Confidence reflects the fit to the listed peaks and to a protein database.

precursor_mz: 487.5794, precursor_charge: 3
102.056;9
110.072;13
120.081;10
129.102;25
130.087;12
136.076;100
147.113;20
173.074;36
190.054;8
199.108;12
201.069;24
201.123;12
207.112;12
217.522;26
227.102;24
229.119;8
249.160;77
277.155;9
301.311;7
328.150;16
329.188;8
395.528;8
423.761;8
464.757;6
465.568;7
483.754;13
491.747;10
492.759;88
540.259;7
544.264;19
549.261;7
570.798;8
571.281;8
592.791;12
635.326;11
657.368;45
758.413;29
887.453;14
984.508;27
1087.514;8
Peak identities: 147.11: y1, 657.37: y5, 329.19: y5++, 758.41: y6, 887.45: y7, 984.51: y8, 492.76: y8++, 1087.51: y9, 544.26: y9++, 592.79: y10++, 395.53: y10+++, 277.16: b2, 129.10: y1-H2O, 130.09: y1-NH3, 483.75: y8-H2O++, 249.16: a2, 173.07: internal PC-CO, 199.11: internal TP, 201.07: internal PC, 227.10: internal PE, 328.15: internal PET, 102.06: E immonium, 136.08: Y immonium
Best candidate: LYPCPETPQERK - 0.99
Calculated mass: 1459.7129 Da | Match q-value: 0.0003 | Protein's organism: Mus musculus | Peptide ends: one end was not made by the enzyme

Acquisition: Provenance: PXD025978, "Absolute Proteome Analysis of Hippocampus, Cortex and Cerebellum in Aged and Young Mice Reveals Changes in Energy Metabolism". The specimen is from Mus musculus. Recorded for this sample: strain: C57BL/10J; extract: SDS lysate, MED FASP LysC and trypsin digest. Enzyme: trypsin. Data were collected with HCD fragmentation on Q Exactive HF.